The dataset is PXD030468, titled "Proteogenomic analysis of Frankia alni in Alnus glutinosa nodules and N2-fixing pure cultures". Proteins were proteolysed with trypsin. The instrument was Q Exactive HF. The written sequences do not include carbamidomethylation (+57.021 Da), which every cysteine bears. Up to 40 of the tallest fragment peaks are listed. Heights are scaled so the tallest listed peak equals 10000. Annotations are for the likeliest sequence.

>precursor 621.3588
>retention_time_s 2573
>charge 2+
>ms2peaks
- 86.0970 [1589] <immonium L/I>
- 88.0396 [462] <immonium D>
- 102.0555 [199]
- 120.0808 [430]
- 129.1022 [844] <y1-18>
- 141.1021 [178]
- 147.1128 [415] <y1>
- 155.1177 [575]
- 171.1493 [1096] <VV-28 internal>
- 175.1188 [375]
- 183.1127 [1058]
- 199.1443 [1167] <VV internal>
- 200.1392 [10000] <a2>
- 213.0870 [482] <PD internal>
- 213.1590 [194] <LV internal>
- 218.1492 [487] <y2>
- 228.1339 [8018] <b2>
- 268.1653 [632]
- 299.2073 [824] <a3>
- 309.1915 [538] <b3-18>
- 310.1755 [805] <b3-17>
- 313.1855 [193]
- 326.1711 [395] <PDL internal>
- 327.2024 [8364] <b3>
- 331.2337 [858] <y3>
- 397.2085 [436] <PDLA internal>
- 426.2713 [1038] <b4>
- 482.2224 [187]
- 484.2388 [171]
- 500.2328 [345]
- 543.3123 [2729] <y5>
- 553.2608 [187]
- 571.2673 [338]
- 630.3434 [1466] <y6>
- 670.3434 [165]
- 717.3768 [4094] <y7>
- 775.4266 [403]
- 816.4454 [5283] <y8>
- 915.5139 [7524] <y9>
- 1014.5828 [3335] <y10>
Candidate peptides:
#1 NLVVVSSPDLAK: 99%
Modified residues: none
Formula: C55H96N14O18
Theoretical neutral mass: 1240.7027 Da
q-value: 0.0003
Observed mass: 1240.703 Da